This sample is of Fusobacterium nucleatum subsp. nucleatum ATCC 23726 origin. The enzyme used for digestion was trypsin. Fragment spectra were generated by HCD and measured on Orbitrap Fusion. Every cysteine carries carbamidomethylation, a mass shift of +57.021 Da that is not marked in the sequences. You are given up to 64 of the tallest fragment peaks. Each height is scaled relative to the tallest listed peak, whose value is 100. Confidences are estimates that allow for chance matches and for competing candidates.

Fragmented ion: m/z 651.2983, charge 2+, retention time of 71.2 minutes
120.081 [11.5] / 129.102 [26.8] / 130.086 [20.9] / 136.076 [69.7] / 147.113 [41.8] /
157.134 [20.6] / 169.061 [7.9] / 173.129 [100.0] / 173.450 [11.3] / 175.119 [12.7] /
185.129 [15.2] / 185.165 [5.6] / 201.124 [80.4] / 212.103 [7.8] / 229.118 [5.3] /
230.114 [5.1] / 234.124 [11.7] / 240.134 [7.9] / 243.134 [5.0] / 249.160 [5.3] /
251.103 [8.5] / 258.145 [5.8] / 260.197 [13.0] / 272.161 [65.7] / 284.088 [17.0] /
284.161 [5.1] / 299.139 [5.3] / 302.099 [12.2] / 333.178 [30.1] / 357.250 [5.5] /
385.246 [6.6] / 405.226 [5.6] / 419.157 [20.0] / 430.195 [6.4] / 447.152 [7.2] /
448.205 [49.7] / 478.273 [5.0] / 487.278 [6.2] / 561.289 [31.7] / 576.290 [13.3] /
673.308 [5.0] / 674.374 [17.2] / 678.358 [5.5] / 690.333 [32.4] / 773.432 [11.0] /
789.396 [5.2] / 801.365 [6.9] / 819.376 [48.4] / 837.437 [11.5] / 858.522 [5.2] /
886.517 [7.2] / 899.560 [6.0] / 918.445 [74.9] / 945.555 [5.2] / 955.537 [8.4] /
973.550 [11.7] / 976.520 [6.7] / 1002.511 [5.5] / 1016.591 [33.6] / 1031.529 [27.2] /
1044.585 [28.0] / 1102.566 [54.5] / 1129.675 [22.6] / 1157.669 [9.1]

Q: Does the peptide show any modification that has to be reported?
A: Yes. Modification entry: deamidation on N8.

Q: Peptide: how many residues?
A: A total of 11 residues.

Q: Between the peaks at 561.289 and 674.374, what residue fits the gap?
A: The residue matching the gap of 113.085 is leucine or isoleucine (L/I), residue mass 113.084.

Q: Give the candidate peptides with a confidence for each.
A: EGDYYILN[+0.9840]GEK (0.99)

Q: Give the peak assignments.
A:
mz,ion
147.113,y1+
333.178,y3+
448.205,y4+
561.289,y5+
674.374,y6+
837.437,y7+
302.099,b3+
129.102,y1-H2O+
130.086,y1-NH3+
258.145,y2-H2O+
430.195,y4-H2O+
169.061,b2-H2O+
284.088,b3-H2O+
447.152,b4-H2O+
136.076,imm. Y

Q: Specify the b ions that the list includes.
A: b3.